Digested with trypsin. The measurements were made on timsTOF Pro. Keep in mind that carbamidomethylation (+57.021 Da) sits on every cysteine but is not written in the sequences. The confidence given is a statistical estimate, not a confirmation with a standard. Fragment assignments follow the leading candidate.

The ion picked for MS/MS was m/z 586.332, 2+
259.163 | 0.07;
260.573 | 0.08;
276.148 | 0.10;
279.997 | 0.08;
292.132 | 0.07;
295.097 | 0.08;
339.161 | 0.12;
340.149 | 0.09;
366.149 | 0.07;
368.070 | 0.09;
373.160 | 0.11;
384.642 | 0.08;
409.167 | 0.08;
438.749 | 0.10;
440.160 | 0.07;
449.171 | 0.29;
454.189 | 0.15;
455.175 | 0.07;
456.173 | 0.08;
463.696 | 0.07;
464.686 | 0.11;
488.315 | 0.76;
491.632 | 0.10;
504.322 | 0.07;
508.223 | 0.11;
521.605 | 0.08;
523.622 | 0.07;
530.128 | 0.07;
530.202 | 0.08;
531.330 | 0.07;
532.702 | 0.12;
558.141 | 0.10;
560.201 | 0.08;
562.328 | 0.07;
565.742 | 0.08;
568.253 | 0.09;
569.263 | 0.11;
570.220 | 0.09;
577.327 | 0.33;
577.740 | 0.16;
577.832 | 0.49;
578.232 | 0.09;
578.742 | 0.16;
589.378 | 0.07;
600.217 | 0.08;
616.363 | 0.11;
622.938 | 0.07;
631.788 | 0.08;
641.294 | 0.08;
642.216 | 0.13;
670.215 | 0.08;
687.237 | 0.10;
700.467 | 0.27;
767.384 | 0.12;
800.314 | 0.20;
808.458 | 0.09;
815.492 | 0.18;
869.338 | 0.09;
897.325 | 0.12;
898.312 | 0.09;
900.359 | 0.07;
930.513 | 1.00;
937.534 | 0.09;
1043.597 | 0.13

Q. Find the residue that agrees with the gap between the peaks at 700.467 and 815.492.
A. Here the gap is 115.025, a match for aspartate (D) with its residue mass of 115.027.

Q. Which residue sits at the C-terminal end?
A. R (arginine).

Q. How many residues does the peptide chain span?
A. A total of 10 residues.

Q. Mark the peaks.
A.
339.161 b3-H2O
340.149 b3-NH3
454.189 b4-H2O
455.175 b4-NH3
488.315 y4
568.253 b5-NH3
577.327 parent-H2O²⁺
700.467 y6
767.384 b7-H2O
815.492 y7
930.513 y8
1043.597 y9

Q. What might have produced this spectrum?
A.
- QIDDIVTLVR	near certain

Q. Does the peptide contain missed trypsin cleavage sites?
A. Zero missed sites.

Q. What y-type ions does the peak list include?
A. y4, y6, y7, y8 and y9.